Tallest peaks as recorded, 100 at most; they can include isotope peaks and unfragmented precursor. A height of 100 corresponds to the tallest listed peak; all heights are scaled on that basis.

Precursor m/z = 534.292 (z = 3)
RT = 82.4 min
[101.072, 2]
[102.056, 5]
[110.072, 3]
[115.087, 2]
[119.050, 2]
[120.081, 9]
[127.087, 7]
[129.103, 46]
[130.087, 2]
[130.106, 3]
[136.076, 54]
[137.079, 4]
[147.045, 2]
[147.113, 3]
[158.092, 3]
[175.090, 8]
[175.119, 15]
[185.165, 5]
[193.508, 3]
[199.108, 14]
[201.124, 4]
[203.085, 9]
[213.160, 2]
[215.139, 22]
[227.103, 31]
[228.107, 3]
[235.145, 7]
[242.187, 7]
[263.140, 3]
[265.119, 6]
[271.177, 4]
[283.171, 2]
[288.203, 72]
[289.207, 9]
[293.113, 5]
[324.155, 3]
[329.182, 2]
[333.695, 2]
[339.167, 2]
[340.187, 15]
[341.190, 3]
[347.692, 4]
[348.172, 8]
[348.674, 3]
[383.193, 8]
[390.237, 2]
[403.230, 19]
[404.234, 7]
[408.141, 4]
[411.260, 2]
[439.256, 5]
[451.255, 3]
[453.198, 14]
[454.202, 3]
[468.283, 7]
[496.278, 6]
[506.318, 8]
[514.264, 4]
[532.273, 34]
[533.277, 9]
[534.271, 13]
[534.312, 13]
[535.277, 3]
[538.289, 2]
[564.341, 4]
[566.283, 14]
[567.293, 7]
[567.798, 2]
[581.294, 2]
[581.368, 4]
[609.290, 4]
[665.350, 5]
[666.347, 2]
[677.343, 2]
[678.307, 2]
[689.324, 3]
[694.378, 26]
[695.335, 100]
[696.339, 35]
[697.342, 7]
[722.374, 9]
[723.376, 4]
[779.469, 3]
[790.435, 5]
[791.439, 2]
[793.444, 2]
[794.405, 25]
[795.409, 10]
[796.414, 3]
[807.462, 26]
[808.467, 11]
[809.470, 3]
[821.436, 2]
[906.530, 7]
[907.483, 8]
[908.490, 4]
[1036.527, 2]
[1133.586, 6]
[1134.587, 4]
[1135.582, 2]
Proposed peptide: LKPEPELVYEDLR
P(correct): 95%
Formula: C73H117N17O23
Monoisotopic mass: 1599.8508 Da
Intensity explained: 75%
Backbone bonds with an ion: 10 of 12
From protein: Polymeric immunoglobulin receptor (PIGR, P01833)
Position in protein: 238-250
Taxon: Homo sapiens
Measured neutral mass: 1599.854 Da
Order not fixed by the main ion series: L1-K2, P3-E4
Peak labels:
- 102.056: immonium E
- 136.076: immonium Y
- 137.079: immonium Y isotope
- 158.092: y1-NH3+
- 175.119: y1+
- 185.165: internal LV-CO
- 199.108: internal PE-CO
- 213.160: internal LV
- 227.103: internal PE
- 228.107: internal PE isotope
- 235.145: internal VY-CO
- 242.187: b2+
- 263.140: internal VY
- 265.119: internal YE-CO
- 271.177: y2-NH3+
- 283.171: b5++
- 288.203: y2+
- 289.207: y2+ isotope
- 293.113: internal YE
- 324.155: internal PEP
- 339.167: y5-H2O++
- 340.187: internal PEL
- 341.190: internal PEL isotope
- 347.692: b6++
- 348.172: y5++
- 348.674: y5++ isotope
- 403.230: y3+
- 404.234: y3+ isotope
- 408.141: internal YED
- 439.256: internal PELV
- 451.255: b4-NH3+
- 453.198: internal PEPE
- 454.202: internal PEPE isotope
- 468.283: b4+
- 514.264: y4-H2O+
- 532.273: y4+
- 533.277: y4+ isotope
- 566.283: internal PEPEL
- 665.350: internal PEPELV
- 666.347: internal PEPELV isotope
- 678.307: y5-NH3+
- 694.378: b6+
- 695.335: y5+
- 696.339: y5+ isotope
- 697.342: y5+ 2nd isotope
- 779.469: a7+
- 790.435: b7-NH3+
- 791.439: b7-NH3+ isotope
- 794.405: y6+
- 795.409: y6+ isotope
- 796.414: y6+ 2nd isotope
- 807.462: b7+
- 808.467: b7+ isotope
- 809.470: b7+ 2nd isotope
- 906.530: b8+
- 907.483: y7+
- 908.490: y7+ isotope
- 1036.527: y8+
- 1133.586: y9+
- 1134.587: y9+ isotope
- 1135.582: y9+ 2nd isotope

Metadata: The analysed material came from Homo sapiens. Recorded for this sample: material: saliva; clinical group: healthy; fraction: 3. Fragmentation mode: HCD.